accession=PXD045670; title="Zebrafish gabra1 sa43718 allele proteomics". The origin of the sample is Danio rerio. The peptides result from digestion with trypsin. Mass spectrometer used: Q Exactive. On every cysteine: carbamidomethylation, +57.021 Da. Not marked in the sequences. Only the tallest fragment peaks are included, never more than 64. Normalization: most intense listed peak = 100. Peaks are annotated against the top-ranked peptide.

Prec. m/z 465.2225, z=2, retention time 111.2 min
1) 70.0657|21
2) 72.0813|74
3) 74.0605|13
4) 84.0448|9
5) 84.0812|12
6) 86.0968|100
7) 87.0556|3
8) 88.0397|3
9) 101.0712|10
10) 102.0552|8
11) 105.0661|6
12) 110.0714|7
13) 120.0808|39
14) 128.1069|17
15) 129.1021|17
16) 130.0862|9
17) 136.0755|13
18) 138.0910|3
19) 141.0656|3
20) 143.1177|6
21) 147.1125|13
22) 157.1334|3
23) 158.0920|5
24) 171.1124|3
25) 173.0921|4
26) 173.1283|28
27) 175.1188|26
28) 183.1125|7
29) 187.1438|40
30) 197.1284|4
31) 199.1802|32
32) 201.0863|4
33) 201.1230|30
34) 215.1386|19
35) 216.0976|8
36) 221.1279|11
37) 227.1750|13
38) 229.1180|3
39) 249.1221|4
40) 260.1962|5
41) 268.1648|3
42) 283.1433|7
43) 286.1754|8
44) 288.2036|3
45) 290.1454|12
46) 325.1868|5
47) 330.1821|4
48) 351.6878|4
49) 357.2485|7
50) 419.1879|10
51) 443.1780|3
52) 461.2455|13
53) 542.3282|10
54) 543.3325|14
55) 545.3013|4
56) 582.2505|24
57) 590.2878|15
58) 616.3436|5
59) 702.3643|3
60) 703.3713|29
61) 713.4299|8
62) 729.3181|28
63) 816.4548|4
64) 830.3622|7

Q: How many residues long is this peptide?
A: The peptide is 7 residues long.

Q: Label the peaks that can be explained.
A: 72.0813 Imm-V, 120.0808 Imm-F, 201.1230 b2, 173.1283 a2, 729.3181 y5, 175.1188 y1, 582.2505 y4, 74.0605 Imm-T, 136.0755 Imm-Y, 290.1454 y2, 419.1879 y3, 84.0448 Imm-E-18, 102.0552 Imm-E, 830.3622 y6, 183.1125 b2-18, 158.0920 y1-17, 330.1821 b3-18, 88.0397 Imm-D

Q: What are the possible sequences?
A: VTFYEDR [99%]

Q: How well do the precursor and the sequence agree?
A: That is an error of +1.5 ppm, since the calculated m/z is 465.2218.

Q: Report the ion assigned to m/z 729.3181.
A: At m/z 729.3181: y5, corresponding to the last 5 residues (FYEDR), charge 1+.

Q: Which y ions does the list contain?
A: y1, y2, y3, y4, y5 and y6.